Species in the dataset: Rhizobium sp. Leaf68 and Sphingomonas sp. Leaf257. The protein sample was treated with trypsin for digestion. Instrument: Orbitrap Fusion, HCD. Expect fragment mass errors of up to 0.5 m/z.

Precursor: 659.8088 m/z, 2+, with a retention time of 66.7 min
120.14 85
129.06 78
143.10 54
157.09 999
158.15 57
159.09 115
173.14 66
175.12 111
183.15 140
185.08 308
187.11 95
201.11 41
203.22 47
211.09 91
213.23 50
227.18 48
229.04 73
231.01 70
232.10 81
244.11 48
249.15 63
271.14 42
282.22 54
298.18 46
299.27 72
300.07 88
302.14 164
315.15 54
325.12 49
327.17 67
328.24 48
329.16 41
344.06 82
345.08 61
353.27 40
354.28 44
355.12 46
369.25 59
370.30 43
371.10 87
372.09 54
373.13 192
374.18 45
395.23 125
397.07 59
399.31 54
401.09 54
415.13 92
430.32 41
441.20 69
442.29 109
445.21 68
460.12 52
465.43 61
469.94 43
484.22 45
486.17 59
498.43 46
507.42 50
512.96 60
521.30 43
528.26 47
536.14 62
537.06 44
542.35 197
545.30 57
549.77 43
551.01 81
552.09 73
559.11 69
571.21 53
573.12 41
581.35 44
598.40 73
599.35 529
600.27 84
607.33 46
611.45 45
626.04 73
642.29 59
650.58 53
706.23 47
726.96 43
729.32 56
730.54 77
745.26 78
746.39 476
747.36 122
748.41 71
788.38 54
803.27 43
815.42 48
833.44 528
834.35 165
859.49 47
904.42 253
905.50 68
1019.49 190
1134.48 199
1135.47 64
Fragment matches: 157.09 a2; 599.35 y5; 833.44 y7; 746.39 y6; 185.08 b2; 904.42 y8; 1134.48 y10; 542.35 y4; 1019.49 y9; 834.35 y7 isotope; 395.23 y3; 747.36 y6 isotope; 175.12 y1; 415.13 b4; 300.07 b3; 120.14 immonium F; 600.27 y5 isotope; 232.10 y2; 905.50 y8 isotope; 1135.47 y10 isotope; 486.17 b5; 545.30 a6; 729.32 y6-NH3; 282.22 b3-H2O; 815.42 y7-H2O
Ranked matches:
1. AIDDASFGFYGR: 99%
PTMs: none | Formula: C60H83N15O19 | Precursor error: +3.1 ppm | Intensity explained: 52% | Cleavages seen: 10 of 11 | Residues the ladder does not order: A1-I2